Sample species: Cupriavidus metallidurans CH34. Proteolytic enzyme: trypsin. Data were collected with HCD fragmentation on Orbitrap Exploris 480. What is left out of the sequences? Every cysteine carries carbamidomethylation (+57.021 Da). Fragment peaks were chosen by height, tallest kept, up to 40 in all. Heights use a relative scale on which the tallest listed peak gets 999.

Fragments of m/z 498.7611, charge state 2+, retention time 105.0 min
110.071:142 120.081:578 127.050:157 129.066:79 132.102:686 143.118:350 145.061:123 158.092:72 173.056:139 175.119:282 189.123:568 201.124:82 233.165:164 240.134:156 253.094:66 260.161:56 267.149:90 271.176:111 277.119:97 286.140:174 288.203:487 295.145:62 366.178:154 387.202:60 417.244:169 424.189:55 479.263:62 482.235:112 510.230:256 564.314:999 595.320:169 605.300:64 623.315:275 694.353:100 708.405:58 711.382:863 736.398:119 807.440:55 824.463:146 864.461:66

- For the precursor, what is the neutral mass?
  995.508 Da, calculated as (m/z − 1.00728) × 2.

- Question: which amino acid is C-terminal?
  Arginine, R.

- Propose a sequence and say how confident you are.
  GDLFFELR [99%]

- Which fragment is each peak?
  175.119 y1, 288.203 y2, 417.244 y3, 564.314 y4, 711.382 y5, 824.463 y6, 173.056 b2, 286.140 b3, 158.092 y1-NH3, 271.176 y2-NH3, 694.353 y5-NH3, 807.440 y6-NH3, 145.061 a2, 267.149 int FF-CO, 277.119 int FE, 295.145 int FF, 424.189 int FFE, 120.081 imm(F)

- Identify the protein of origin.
  Dihydrodipicolinate synthetase (Rmet_5097, Q1LD20), residues 147 to 154.

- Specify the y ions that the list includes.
  y1, y2, y3, y4, y5 and y6.

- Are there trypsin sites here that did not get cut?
  The peptide contains none.

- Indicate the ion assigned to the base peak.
  m/z 564.314 represents y4, namely the last 4 residues (FELR), charge 1+.